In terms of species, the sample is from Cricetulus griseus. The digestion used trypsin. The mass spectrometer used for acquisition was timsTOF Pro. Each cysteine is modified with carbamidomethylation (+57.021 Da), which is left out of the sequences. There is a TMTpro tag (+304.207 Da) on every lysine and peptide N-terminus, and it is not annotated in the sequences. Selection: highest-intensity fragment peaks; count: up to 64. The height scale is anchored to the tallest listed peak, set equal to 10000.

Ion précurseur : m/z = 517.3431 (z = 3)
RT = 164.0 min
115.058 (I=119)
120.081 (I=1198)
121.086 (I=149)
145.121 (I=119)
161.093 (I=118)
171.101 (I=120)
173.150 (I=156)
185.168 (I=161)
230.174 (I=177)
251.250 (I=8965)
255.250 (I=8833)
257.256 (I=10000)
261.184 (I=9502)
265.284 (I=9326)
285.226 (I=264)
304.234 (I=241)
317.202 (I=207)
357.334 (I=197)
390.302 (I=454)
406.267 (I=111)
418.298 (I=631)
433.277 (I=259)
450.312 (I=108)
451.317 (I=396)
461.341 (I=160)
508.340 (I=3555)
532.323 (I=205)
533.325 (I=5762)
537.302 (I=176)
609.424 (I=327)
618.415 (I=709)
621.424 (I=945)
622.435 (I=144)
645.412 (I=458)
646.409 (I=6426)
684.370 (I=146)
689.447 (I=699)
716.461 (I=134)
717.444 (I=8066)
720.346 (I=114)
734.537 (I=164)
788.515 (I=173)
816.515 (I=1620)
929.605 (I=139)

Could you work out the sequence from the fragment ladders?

The uncharged mass of the precursor at m/z 517.3431 (3+) is 1549.007 Da.

y series, reading in from the C-terminus, initial value water plus a proton (19.018):
y1 451.317: +432.299 = K(+304.21)
y2 508.340: +57.023 = G
y3 621.424: +113.084 = L/I
Remaining mass between the last y ion and MH+: 928.59 = residues left unassigned

b-ion ladder, read starting at the N-terminus, from a single proton (1.007):
b1 418.298: +417.291 = L/I with the terminal +304.21
b2 533.325: +115.027 = D
b3 646.409: +113.084 = L/I
b4 717.444: +71.035 = A
b5 816.515: +99.071 = V
b6 929.605: +113.090 = L/I
MH+ less water exceeds the last b ion by 602.40, corresponding to residues left unassigned

IDLAVLLGK, calculated mass 1549.010 Da, is the peptide that was matched. The masses do not tell L from I, so that choice is not read from the ladders.

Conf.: almost certain, 99%
Matched peaks: 390.302 is a1, 418.298 is b1, 451.317 is y1, 508.340 is y2, 533.325 is b2, 618.415 is a3, 621.424 is y3, 646.409 is b3, 689.447 is a4, 717.444 is b4, 788.515 is a5, 816.515 is b5, 929.605 is b6